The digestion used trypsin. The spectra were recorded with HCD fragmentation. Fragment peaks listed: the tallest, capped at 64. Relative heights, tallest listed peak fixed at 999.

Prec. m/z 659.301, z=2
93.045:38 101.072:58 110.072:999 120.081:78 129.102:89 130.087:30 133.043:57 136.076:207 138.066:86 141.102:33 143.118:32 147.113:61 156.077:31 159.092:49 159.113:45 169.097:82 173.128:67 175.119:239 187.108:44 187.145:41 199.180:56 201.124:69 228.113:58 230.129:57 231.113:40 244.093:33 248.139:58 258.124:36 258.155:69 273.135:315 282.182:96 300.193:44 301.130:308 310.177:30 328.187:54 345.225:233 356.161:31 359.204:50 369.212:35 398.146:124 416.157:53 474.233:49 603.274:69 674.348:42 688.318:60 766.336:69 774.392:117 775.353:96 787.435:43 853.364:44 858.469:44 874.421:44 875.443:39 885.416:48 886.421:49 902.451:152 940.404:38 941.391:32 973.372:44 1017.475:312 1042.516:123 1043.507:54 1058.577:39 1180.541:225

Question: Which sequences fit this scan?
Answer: HYDQGAWDAVR, 99%

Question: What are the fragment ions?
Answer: 175.119 (y1 +R), 345.225 (y3 +AV), 774.392 (y7), 902.451 (y8 +Q), 1017.475 (y9 +D), 1180.541 (y10 +Y), 301.130 (b2 +HY), 416.157 (b3 +D), 885.416 (y8-NH3), 398.146 (b3-H2O), 273.135 (a2), 230.129 (internal AW-CO), 244.093 (internal DQ), 258.124 (internal AW), 101.072 (immonium Q), 110.072 (immonium H), 136.076 (immonium Y), 159.092 (immonium W), 886.421 (y8-NH3 13C)

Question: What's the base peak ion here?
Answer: The signal at m/z 110.072 corresponds to immonium H, namely the immonium ion of histidine.